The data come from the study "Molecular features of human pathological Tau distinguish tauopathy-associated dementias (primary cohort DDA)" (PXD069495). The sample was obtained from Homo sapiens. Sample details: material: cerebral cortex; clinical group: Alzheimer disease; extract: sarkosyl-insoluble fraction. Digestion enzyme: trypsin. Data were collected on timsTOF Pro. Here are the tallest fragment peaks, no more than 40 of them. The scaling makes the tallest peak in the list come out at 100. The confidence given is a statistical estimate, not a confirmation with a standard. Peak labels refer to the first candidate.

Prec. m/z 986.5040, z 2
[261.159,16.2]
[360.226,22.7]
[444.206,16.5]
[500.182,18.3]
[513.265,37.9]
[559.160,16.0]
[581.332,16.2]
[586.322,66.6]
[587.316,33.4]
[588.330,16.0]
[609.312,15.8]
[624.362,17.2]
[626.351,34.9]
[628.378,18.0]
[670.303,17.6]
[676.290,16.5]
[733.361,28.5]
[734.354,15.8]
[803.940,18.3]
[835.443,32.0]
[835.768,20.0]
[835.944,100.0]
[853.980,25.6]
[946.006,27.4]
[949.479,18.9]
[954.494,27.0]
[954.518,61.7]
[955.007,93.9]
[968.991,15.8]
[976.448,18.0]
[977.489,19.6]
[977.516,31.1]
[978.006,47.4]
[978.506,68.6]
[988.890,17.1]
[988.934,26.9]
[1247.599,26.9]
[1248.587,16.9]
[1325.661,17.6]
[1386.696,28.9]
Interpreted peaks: y2 +NK = 261.159, y3 +V = 360.226, y5 +PE = 586.322, y6 +M[Oxidation] = 733.361, y11 = 1247.599, y15²⁺ = 835.443, b5 = 513.265, b6 +L = 626.351, b13 = 1386.696, precursor-H2O²⁺ = 977.489, precursor-NH3²⁺ = 978.006, precursor-NH3²⁺ M+1 = 978.506
Matches:
1) SNTPILVDGKDVM[Oxidation]PEVNK, probable
Elemental formula: C84H142N22O30S
Calculated monoisotopic mass: 1970.9983 Da
Precursor error: -2.5 ppm
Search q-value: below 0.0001
From protein: Glucose-6-phosphate isomerase (GPI, P06744)
Location: 107-124
Organism: Homo sapiens
Observed mass: 1970.993 Da
Order not shown by the fragments: S1-T3, P4-I5, D8-V12, P14-E15, N17-K18